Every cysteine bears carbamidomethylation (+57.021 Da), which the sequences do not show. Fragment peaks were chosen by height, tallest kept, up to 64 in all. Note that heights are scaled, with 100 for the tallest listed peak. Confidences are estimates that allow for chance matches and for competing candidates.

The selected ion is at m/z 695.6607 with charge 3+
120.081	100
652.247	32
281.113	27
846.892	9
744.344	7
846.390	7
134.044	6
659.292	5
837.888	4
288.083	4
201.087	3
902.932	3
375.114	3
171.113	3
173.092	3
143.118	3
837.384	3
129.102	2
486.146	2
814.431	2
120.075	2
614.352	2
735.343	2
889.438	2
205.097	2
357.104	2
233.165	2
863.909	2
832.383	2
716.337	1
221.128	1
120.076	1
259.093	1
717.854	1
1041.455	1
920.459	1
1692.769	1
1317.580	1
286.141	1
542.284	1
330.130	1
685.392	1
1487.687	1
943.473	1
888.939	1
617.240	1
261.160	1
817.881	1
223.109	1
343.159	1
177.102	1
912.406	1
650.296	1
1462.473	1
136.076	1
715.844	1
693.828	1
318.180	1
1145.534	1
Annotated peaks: 134.044 [y1], 281.113 [y2], 129.102 [b2²⁺], 614.352 [b5], 685.392 [b6], 814.431 [b7], 943.473 [b8], 1145.534 [b10], 1317.580 [b12], 659.292 [b12²⁺], 1487.687 [b14], 744.344 [b14²⁺], 817.881 [b15²⁺], 846.390 [b16²⁺], 902.932 [b17²⁺], 735.343 [b14-H2O²⁺], 837.384 [b16-H2O²⁺], 143.118 [VA-CO internal], 171.113 [VA internal], 173.092 [AE-CO internal], 177.102 [GF-CO internal], 201.087 [AE internal], 205.097 [GF internal], 233.165 [LF-CO internal], 259.093 [EE internal], 261.160 [LF internal], 286.141 [GDL internal], 288.083 [DGD internal], 318.180 [LGF internal], 330.130 [AEE internal], 343.159 [GDLG internal], 375.114 [SDGD internal], 120.081 [imm. F], 837.888 [b16-H2O²⁺+i], 846.892 [b16²⁺+i]
Shortlist:
* KKEEVAEESDGDLGFGLFD, probability 99%
Mods: none | Formula: C91H137N21O35 | Calculated monoisotopic mass: 2083.9586 Da | Precursor error: +0.8 ppm | Intensity explained: 78% | Backbone bonds with an ion: 12 of 18

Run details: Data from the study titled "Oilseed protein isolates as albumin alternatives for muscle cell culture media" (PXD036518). Conditions of this sample: organism: Brassica napus; material: rapeseed protein isolate; extract: alkaline extraction, acid precipitation, soluble at pH 7.2, ultrafiltration 3 kDa. Digestion enzyme: trypsin. Fragment spectra were generated by HCD and measured on Orbitrap Exploris 480.